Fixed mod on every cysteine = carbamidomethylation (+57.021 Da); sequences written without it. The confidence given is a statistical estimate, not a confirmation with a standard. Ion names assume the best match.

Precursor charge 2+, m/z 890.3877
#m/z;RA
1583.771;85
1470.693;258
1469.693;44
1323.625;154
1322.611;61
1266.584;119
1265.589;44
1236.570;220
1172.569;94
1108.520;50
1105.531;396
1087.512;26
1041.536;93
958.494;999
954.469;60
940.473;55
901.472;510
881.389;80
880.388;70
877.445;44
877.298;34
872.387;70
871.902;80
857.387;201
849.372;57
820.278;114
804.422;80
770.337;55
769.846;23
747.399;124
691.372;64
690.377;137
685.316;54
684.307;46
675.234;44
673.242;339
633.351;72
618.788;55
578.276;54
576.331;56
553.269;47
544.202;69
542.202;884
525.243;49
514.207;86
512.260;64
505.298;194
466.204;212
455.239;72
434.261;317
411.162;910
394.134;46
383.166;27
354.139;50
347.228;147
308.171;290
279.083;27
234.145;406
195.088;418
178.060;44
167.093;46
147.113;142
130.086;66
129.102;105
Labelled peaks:
mz,ion
147.113,y1
234.145,y2
347.228,y3
434.261,y4
505.298,y5
576.331,y6
633.351,y7
690.377,y8
747.399,y9
804.422,y10
901.472,y11
958.494,y12
129.102,y1-H2O
130.086,y1-NH3
354.139,b4-H2O
411.162,b5-H2O
542.202,b6-H2O
673.242,b7-H2O
881.389,parent-H2O^2
Peptide call: Q(deam)QGGGMMMGPGGGGAASLSK
Confidence: good
Other possibilities: none in contention
Modified residues: deamidation on Q1 | Share of listed intensity explained: 57% | Organism: Homo sapiens | Precursor neutral mass: 1778.761 Da

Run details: The sample derives from Homo sapiens. Conditions of this sample: strain: U2OS; treatment: untreated; time: 0 h; extract: His10-SUMO-2 conjugate purification (denaturing). The peptides come from proteins digested with trypsin. The peptide ions were fragmented by HCD.